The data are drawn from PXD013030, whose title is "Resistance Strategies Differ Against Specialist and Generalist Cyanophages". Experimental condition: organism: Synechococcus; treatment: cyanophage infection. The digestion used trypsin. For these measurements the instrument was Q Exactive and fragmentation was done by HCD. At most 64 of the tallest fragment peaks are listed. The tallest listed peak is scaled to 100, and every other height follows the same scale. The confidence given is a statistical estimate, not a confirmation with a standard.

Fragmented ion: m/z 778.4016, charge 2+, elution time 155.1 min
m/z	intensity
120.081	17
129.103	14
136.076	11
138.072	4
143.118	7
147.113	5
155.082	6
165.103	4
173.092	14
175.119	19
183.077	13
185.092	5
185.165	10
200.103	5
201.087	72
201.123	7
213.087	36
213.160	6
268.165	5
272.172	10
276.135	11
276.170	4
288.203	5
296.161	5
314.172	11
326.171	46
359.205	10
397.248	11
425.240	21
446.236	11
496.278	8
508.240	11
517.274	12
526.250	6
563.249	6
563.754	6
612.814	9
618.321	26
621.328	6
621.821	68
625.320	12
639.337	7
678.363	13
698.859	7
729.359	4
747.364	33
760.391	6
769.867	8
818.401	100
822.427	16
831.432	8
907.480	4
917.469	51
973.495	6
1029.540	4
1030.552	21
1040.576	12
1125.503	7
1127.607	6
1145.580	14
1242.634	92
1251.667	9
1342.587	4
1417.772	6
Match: EALPDLVAETASSPR
Posterior probability: 99%
Competing matches: none
Mods: none
Calculated mass: 1554.7890 Da
Mass error: -0.2 ppm
Matched intensity: 77%
Residues the ladder does not order: E1-A2
Peak annotations:
120.081	17	?
129.103	14	?
136.076	11	?
138.072	4	?
143.118	7	?
147.113	5	?
155.082	6	?
165.103	4	?
173.092	14	a(2)
175.119	19	y(1)
183.077	13	b(2)-H2O
185.092	5	internal SP
185.165	10	internal LV-CO
200.103	5	?
201.087	72	b(2)
201.123	7	?
213.087	36	internal PD
213.160	6	internal LV
268.165	5	?
272.172	10	y(2)
276.135	11	?
276.170	4	?
288.203	5	?
296.161	5	b(3)-H2O
314.172	11	b(3)
326.171	46	internal LPD
359.205	10	y(3)
397.248	11	?
425.240	21	internal PDLV
446.236	11	y(4)
496.278	8	internal PDLVA
508.240	11	b(5)-H2O
517.274	12	y(5)
526.250	6	b(5)
563.249	6	?
563.754	6	?
612.814	9	y(12)-H2O++
618.321	26	y(6)
621.328	6	b(6)-H2O
621.821	68	y(12)++
625.320	12	internal PDLVAE
639.337	7	b(6)
678.363	13	y(13)++
698.859	7	?
729.359	4	y(7)-H2O
747.364	33	y(7)
760.391	6	?
769.867	8	?
818.401	100	y(8)
822.427	16	?
831.432	8	?
907.480	4	?
917.469	51	y(9)
973.495	6	?
1029.540	4	?
1030.552	21	y(10)
1040.576	12	?
1125.503	7	?
1127.607	6	?
1145.580	14	y(11)
1242.634	92	y(12)
1251.667	9	?
1342.587	4	?
1417.772	6	?